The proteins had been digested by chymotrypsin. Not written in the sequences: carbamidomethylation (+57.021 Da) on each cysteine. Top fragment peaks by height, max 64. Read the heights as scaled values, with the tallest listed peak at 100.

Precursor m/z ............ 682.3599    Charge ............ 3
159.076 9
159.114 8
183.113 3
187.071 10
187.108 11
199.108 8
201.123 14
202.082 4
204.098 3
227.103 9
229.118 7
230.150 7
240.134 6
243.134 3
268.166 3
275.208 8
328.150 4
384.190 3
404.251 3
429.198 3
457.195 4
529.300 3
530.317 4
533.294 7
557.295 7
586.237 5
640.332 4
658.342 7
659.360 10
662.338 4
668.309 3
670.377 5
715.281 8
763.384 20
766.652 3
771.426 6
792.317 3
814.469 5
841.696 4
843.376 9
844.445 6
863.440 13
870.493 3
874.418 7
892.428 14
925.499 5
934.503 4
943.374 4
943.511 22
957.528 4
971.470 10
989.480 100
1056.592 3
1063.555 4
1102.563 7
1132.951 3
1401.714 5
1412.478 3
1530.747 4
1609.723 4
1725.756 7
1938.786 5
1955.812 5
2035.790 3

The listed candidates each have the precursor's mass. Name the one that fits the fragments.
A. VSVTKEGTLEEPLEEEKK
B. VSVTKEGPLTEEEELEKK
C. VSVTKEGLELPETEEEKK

Option C: VSVTKEGLELPETEEEKK. Matched b and y ion counts: 7 for A, 5 for B and 14 for C.

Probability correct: 0.99
Peak annotations: 989.48 -> y8 | 943.51 -> b9 | 763.38 -> y6 | 892.43 -> y7 | 201.12 -> int. VT | 187.11 -> b2 | 187.07 -> int. EG | 971.47 -> y8-H2O | 227.10 -> int. PE | 159.08 -> int. EG-CO | 275.21 -> y2 | 715.28 -> int. PETEEE | 159.11 -> a2 | 199.11 -> int. PE-CO | 533.29 -> y4 | 230.15 -> int. TK | 1102.56 -> y9 | 874.42 -> y7-H2O | 586.24 -> int. PETEE | 925.50 -> b9-H2O | 1401.71 -> y12 | 814.47 -> b8 | 662.34 -> y5 | 328.15 -> int. PET | 1530.75 -> y13 | 457.20 -> int. PETE | 1056.59 -> b10 | 243.13 -> int. LE | 404.25 -> y3 | 429.20 -> int. EGLE | 183.11 -> int. VT-H2O | 268.17 -> b3-H2O